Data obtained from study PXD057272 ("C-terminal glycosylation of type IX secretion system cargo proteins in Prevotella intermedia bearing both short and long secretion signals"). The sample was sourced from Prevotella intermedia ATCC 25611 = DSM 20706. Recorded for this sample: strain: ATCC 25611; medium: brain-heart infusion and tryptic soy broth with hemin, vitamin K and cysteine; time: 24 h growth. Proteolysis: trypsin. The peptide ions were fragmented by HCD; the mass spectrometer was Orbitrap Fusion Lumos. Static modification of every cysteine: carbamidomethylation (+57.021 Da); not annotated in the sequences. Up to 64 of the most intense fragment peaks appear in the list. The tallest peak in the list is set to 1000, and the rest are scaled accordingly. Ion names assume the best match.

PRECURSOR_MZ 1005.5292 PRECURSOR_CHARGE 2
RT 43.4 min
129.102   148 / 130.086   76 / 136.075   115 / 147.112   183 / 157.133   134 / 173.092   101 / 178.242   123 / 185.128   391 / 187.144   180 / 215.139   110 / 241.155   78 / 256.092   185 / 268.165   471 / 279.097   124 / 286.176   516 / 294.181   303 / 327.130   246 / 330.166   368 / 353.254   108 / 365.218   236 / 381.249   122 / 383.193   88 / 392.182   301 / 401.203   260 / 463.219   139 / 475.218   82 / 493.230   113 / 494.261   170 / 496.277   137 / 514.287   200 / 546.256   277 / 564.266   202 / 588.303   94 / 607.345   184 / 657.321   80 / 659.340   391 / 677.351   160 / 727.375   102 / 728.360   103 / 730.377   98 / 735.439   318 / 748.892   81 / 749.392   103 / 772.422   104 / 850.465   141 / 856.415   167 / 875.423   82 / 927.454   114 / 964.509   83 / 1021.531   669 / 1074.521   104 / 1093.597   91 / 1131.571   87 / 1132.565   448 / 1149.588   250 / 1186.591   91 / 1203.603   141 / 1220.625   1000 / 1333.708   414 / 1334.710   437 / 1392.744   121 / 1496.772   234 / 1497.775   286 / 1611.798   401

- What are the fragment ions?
  129.102 = y1-H2O+ | 130.086 = y1-NH3+ | 136.075 = Y immonium | 147.112 = y1+ | 157.133 = a2+ | 173.092 = internal-AT | 185.128 = b2+ | 187.144 = internal-TI-CO | 215.139 = internal-TI | 268.165 = b3-H2O+ | 279.097 = internal-DY | 286.176 = b3+ | 294.181 = y2+ | 330.166 = internal-TID | 365.218 = y3+ | 381.249 = b4-H2O+ | 392.182 = internal-IDY | 401.203 = internal-ATID | 463.219 = internal-DYLA | 493.230 = internal-TIDY | 494.261 = y4+ | 496.277 = b5-H2O+ | 514.287 = b5+ | 607.345 = y5+ | 659.340 = b6-H2O+ | 677.351 = b6+ | 735.439 = y6+ | 748.892 = y13++ | 749.392 = y13++ isotope | 772.422 = b7-H2O+ | 850.465 = y7+ | 964.509 = y8+ | 1021.531 = y9+ | 1131.571 = y10-H2O+ | 1132.565 = y10-NH3+ | 1149.588 = y10+ | 1203.603 = y11-NH3+ | 1220.625 = y11+ | 1333.708 = y12+ | 1334.710 = y12+ isotope | 1496.772 = y13+ | 1497.775 = y13+ isotope | 1611.798 = y14+

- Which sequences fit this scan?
  IATIDYLAQGNDKLEAFK 0.99

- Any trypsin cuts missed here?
  Cleavage was missed after K13, for a total of 1.